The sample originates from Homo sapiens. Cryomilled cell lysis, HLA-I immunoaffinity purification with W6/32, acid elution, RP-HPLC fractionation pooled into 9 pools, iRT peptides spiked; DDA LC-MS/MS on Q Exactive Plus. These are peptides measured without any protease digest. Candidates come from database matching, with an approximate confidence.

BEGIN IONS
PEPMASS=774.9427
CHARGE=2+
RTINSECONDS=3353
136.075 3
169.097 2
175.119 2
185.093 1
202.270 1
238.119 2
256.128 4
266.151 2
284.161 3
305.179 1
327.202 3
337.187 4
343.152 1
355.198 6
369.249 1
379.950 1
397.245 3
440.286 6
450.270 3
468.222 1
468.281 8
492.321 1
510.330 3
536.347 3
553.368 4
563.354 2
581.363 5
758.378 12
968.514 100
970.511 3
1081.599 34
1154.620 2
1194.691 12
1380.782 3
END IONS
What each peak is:
b2: 169.097
y1: 175.119
internal PS: 185.093
b3-H2O: 238.119
b3: 256.128
internal PSV-H2O: 266.151
internal PSV: 284.161
a4: 327.202
b4-H2O: 337.187
b4: 355.198
internal PSVI: 397.245
a5: 440.286
b5-H2O: 450.270
b5: 468.281
internal PSVIL: 510.330
a6: 553.368
b6-H2O: 563.354
b6: 581.363
y7: 758.378
y9: 968.514
y10: 1081.599
y11: 1194.691
y13: 1380.782
ID: APSVILPLPGQSVDR [0.99]
Molecular formula: C69H117N19O21; Calculated monoisotopic mass: 1547.8671 Da; Mass error: +2.4 ppm; Share of listed intensity explained: 92%; Protein: Inter-alpha-trypsin inhibitor heavy chain H4 (ITIH4, Q3T052); Protein positions: 717-731; Protein's organism: Bos taurus